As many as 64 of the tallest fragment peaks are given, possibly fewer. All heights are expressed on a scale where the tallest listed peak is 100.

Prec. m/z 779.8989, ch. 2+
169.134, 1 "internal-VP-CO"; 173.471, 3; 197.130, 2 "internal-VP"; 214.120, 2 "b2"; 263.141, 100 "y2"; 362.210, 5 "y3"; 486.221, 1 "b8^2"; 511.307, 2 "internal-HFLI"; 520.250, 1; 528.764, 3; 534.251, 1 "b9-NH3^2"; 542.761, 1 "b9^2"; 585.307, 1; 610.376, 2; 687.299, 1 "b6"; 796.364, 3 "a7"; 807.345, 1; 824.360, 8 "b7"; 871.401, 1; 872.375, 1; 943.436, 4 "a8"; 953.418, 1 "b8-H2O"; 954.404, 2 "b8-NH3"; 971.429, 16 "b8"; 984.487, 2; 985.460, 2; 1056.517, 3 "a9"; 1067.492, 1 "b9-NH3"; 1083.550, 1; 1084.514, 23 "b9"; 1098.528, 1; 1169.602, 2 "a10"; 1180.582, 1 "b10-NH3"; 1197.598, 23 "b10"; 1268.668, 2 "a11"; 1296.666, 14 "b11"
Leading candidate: VNSEQEHFLIVPF (99%)
Mods: none
Theoretical neutral mass: 1557.7827 Da
Precursor mass error: +0.3 ppm
Intensity explained: 91%
Bonds covered: 7 of 12
Protein: Alpha-adducin (ADD1, P35611)

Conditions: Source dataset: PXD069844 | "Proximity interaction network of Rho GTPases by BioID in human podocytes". Species: Homo sapiens. Conditions of this sample: material: immortalized podocytes, streptavidin pulldown; treatment: BioID bait Rac1; genotype: wild type. Protease used: trypsin. Run on Orbitrap Fusion.